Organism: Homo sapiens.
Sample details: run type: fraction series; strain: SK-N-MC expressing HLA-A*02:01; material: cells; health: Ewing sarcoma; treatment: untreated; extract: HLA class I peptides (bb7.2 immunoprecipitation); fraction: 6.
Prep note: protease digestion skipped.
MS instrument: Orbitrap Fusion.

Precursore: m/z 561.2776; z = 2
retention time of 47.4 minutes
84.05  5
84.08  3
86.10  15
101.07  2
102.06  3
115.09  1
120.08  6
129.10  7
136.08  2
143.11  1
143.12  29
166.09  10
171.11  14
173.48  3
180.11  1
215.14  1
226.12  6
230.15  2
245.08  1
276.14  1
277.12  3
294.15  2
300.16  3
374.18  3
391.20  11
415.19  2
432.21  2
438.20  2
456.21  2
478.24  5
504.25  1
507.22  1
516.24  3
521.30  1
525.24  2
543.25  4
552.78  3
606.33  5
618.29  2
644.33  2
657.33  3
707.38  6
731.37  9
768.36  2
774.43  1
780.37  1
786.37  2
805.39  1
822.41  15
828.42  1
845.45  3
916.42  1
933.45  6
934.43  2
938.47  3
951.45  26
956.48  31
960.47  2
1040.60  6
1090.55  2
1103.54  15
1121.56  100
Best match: GLEDTKSPQF [99%]
Molecular formula: C49H76N12O18; Precursor mass error: +0.5 ppm; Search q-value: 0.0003; Measured neutral mass: 1120.541 Da
Peak labels:
mz,ion
1121.56,p+
956.48,b9+
143.12,a2+
951.45,y8+
86.10,imm. L/I
822.41,y7+
171.11,b2+
391.20,y3+
166.09,y1+
731.37,b7+
120.08,imm. F
226.12,internal-PQ
707.38,y6+
933.45,y8-H2O+
606.33,y5+
478.24,y4+
84.05,imm. E-H2O
938.47,b9-H2O+
374.18,y3-NH3+
84.08,imm. K-NH3
102.06,imm. E
300.16,b3+
516.24,b5+
277.12,y2-NH3+
101.07,imm. Q
934.43,y8-NH3+
644.33,b6+
432.21,internal-DTKS
230.15,internal-TK
415.19,b4+
294.15,y2+
276.14,y2-H2O+
828.42,b8+
245.08,internal-ED
805.39,y7-NH3+